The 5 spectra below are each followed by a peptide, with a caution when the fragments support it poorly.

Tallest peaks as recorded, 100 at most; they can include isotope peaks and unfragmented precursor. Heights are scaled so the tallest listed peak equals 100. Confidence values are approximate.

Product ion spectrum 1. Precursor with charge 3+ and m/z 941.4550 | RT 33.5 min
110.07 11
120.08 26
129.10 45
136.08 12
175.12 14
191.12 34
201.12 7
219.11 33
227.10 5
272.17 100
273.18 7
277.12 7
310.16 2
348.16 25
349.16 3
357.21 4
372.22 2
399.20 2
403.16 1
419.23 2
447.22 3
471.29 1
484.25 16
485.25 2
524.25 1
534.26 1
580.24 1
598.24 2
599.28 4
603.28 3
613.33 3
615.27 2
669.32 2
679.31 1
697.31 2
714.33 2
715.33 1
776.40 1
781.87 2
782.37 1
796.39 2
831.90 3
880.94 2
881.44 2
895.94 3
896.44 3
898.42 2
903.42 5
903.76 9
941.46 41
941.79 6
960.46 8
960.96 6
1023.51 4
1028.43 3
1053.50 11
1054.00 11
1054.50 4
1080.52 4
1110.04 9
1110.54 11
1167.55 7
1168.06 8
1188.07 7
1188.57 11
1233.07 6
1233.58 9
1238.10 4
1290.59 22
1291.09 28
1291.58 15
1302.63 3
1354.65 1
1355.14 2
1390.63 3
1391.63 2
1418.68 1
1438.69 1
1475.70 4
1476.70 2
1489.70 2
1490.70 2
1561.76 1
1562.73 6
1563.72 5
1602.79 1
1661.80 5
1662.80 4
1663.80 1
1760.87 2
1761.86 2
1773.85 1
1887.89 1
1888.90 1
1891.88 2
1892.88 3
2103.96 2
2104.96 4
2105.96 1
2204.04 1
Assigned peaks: 175.12 [y1+ +R]; 272.17 [y2+ +P]; 484.25 [y4+ +PD]; 599.28 [y5+ +D]; 1028.43 [y8+ +QWD]; 1290.59 [y10+ +VY]; 1418.68 [y11+ +K]; 1475.70 [y12+ +G]; 1562.73 [y13+ +S]; 781.87 [y13++]; 1661.80 [y14+ +V]; 1760.87 [y15+ +V]; 880.94 [y15++]; 1023.51 [y18++ +GN[Deamidated]L]; 1080.52 [y19++ +N]; 1188.57 [y21++ +SE]; 1238.10 [y22++ +V]; 1302.63 [y23++ +E]; 219.11 [b2+ +AF]; 348.16 [b3+ +E]; 447.22 [b4+ +V]; 534.26 [b5+ +S]; 191.12 [a2+]; 419.23 [a4+]; 277.12 [internal FE]; 372.22 [internal VSGK]; 120.08 [imm. F]; 136.08 [imm. Y]; 273.18 [y2+ iso1]; 349.16 [b3+ iso1]; 485.25 [y4+ iso1]; 782.37 [y13++ iso1]; 881.44 [y15++ iso1]; 1291.58 [y10+ iso1]; 1476.70 [y12+ iso1]; 1563.72 [y13+ iso1]; 1662.80 [y14+ iso1]; 1663.80 [y14+ iso2]
Possible peptides:
  AFEVSENGN[Deamidated]LVVSGKVYQWDDPDPR (45%)
  AFEVSEN[Deamidated]GNLVVSGKVYQWDDPDPR (35%)
  AFEVSENGNLVVSGKVYQWDDPDPR with an M+1 precursor (10%)
Deamidation and a 13C precursor both add about 1 Da.

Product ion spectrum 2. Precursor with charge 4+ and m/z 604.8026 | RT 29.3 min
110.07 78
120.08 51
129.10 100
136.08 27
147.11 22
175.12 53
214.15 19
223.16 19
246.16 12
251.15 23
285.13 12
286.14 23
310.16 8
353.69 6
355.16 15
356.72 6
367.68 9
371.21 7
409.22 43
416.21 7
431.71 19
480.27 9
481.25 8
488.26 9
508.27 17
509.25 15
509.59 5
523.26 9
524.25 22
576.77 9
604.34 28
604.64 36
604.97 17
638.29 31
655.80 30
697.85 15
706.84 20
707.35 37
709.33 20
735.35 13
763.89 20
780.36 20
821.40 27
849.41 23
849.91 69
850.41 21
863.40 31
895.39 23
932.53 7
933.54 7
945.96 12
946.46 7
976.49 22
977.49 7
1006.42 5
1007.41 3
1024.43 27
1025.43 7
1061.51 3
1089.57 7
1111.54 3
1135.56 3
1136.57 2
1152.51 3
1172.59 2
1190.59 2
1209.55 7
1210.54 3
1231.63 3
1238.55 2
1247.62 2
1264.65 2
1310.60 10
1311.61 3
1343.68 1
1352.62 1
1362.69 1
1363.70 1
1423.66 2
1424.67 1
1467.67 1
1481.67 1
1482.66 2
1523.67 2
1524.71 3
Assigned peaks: 175.12 [y1+ +R]; 246.16 [y2+ +A]; 409.22 [y3+ +Y]; 524.25 [y4+ +N[Deamidated]]; 638.29 [y5+ +N]; 709.33 [y6+ +A]; 780.36 [y7+ +A]; 895.39 [y8+ +D]; 1024.43 [y9+ +E]; 576.77 [y10++ +K]; 1209.55 [y11+ +G]; 1310.60 [y12+ +T]; 655.80 [y12++]; 945.96 [y17++]; 1006.42 [y9-H2O+]; 1135.56 [y20-H2O++]; 371.21 [b3-H2O+]; 508.27 [b4-H2O+]; 509.25 [b4-NH3+]; 735.35 [b6-NH3+]; 367.68 [b6-H2O++]; 863.40 [b7-NH3+]; 431.71 [b7-H2O++]; 976.49 [b8-NH3+]; 488.26 [b8-H2O++]; 1089.57 [b9-NH3+]; 214.15 [a2+]; 285.13 [internal FH]; 355.16 [internal PEQ]; 416.21 [internal TGKE]; 110.07 [imm. H]; 120.08 [imm. F]; 136.08 [imm. Y]; 946.46 [y17++ iso1]; 977.49 [b8-NH3+ iso1]; 1025.43 [y9+ iso1]; 1311.61 [y12+ iso1]
Possible peptides:
  QLFHPEQLITGKEDAANN[Deamidated]YAR (80%)
  QLFHPEQLITGKEDAAN[Deamidated]NYAR (20%)
Same sequence; the site is what is uncertain.

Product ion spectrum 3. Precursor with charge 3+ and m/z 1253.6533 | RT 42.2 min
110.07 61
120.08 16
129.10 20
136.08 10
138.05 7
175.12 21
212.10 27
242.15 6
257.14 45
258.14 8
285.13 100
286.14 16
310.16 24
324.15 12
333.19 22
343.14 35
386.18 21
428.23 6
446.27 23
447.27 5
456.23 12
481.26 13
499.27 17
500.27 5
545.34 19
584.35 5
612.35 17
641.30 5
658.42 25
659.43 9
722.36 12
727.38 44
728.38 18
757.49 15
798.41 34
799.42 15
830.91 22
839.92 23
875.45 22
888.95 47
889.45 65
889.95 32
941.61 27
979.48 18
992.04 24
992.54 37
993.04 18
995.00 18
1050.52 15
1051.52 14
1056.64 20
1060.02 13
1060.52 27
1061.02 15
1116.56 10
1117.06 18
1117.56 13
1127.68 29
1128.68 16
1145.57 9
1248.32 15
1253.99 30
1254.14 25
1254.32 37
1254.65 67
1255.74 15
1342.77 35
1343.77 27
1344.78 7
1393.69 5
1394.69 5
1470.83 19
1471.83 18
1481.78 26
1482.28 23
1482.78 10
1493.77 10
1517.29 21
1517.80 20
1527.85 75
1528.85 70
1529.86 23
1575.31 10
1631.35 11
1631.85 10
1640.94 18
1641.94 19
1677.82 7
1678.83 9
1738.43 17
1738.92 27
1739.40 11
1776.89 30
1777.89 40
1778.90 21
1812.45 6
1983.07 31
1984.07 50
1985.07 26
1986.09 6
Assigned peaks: 175.12 [y1+ +R]; 333.19 [y3+ +SA]; 446.27 [y4+ +I]; 545.34 [y5+ +V]; 658.42 [y6+ +L]; 757.49 [y7+ +V]; 941.61 [y9+ +LA]; 1056.64 [y10+ +D]; 1127.68 [y11+ +A]; 1255.74 [y12+ +Q]; 1342.77 [y13+ +S]; 1470.83 [y15+ +GA]; 1527.85 [y16+ +G]; 1640.94 [y17+ +I]; 1983.07 [y20+ +PNM]; 992.04 [y20++]; 285.13 [b2+ +HF]; 386.18 [b3+ +T]; 499.27 [b4+ +I]; 612.35 [b5+ +L]; 727.38 [b6+ +D]; 798.41 [b7+ +A]; 722.36 [b11++]; 1677.82 [b13+ +SF]; 1776.89 [b14+ +V]; 888.95 [b14++]; 1060.02 [b17++ +PNM]; 1116.56 [b18++ +I]; 481.26 [b4-H2O+]; 257.14 [a2+]; 584.35 [a5+]; 212.10 [internal PN]; 343.14 [internal PNM]; 456.23 [internal PNMI]; 110.07 [imm. H]; 120.08 [imm. F]; 258.14 [a2+ iso1]; 286.14 [b2+ iso1]; 447.27 [y4+ iso1]; 500.27 [b4+ iso1]; 659.43 [y6+ iso1]; 728.38 [b6+ iso1]; 799.42 [b7+ iso1]; 889.45 [b14++ iso1]; 889.95 [b14++ iso2]; 992.54 [y20++ iso1]; 993.04 [y20++ iso2]; 1060.52 [b17++ iso1]; 1061.02 [b17++ iso2]; 1117.06 [b18++ iso1]; 1117.56 [b18++ iso2]; 1128.68 [y11+ iso1]; 1343.77 [y13+ iso1]; 1344.78 [y13+ iso2]; 1471.83 [y15+ iso1]; 1528.85 [y16+ iso1]; 1529.86 [y16+ iso2]; 1641.94 [y17+ iso1]; 1678.83 [b13+ iso1]; 1777.89 [b14+ iso1]; 1778.90 [b14+ iso2]; 1984.07 [y20+ iso1]; 1985.07 [y20+ iso2]; 1986.09 [y20+ iso3]
Possible peptides:
  HFTILDAPGHK[Biotin]SFVPNMIGGASQADLAVLVISAR (85%)
  another sequence or form (15%)
Theoretical neutral mass: 3757.9436 Da; Intensity explained: 72%

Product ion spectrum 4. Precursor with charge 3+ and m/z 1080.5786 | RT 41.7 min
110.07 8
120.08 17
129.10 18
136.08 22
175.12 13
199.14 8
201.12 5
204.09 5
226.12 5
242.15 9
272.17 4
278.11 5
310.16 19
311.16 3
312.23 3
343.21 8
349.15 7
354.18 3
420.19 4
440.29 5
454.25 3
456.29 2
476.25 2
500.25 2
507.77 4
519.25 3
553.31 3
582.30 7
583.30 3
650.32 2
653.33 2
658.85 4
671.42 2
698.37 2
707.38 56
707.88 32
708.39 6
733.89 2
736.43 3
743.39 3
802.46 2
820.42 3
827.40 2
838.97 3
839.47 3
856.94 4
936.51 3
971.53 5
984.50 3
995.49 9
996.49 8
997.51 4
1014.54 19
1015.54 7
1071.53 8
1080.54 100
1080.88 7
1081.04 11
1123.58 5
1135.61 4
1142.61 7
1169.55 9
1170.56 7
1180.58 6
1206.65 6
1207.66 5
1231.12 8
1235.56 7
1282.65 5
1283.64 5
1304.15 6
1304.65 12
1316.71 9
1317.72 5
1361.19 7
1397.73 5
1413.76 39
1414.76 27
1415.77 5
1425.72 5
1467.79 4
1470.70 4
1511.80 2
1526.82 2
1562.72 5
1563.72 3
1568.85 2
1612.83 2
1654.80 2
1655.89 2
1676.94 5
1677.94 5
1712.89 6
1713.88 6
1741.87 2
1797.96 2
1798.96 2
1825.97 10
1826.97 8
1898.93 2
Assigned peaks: 175.12 [y1+ +R]; 1316.71 [y12+]; 658.85 [y12++]; 1413.76 [y13+ +P]; 707.38 [y13++]; 1526.82 [y14+ +I]; 1655.89 [y15+ +E]; 500.25 [b5+]; 984.50 [b9+]; 1397.73 [b13+]; 1712.89 [b16+ +SVE]; 856.94 [b16++]; 1825.97 [b17+ +I]; 698.37 [y13-H2O++]; 354.18 [b4-H2O+]; 1123.58 [b10-NH3+]; 733.89 [b14-H2O++]; 1361.19 [b26-H2O++]; 707.88 [y13++ iso1]; 1317.72 [y12+ iso1]; 1414.76 [y13+ iso1]; 1415.77 [y13+ iso2]; 1713.88 [b16+ iso1]; 1826.97 [b17+ iso1]
Possible peptides:
  GNSLQEILERTGVSVEIPPSDSISETVILR with an M+1 precursor (90%)
Theoretical neutral mass: 3237.7093 Da; Intensity explained: 33%

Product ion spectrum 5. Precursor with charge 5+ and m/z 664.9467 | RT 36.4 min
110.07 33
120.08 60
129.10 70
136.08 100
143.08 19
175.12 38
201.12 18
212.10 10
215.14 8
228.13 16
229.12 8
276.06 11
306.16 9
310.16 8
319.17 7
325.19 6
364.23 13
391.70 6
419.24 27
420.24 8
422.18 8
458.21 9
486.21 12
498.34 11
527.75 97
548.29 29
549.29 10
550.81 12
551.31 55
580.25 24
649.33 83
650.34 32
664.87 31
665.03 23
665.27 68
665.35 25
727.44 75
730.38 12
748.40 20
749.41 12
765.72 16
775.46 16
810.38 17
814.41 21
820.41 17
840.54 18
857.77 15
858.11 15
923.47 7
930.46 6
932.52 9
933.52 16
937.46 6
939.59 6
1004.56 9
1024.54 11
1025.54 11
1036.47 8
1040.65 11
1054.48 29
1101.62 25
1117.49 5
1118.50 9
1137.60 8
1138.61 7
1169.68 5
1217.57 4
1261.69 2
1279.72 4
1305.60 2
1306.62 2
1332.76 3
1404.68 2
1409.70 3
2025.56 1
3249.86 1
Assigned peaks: 175.12 [y1+ +R]; 306.16 [y2+ +M]; 419.24 [y3+ +L]; 548.29 [y4+ +E]; 649.33 [y5+ +T]; 748.40 [y6+ +V]; 486.21 [b4+]; 810.38 [b7+ +PNI]; 923.47 [b8+ +I]; 1137.60 [b10+ +TL]; 458.21 [a4+]; 110.07 [imm. H]; 136.08 [imm. Y]; 420.24 [y3+ iso1]; 549.29 [y4+ iso1]; 650.34 [y5+ iso1]; 749.41 [y6+ iso1]; 1138.61 [b10+ iso1]
Possible peptides:
  YGQHPNIITLKDVYDDGKHVYLVTELMR with an M+3 precursor (90%)
Theoretical neutral mass: 3316.6914 Da; Intensity explained: 31%

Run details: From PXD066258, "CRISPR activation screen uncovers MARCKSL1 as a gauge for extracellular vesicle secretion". Origin (species): Homo sapiens. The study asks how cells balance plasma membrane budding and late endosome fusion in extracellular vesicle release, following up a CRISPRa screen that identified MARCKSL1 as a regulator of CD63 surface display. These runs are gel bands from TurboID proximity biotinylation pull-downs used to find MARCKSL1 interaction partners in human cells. Protease used: trypsin. Fragmentation: HCD.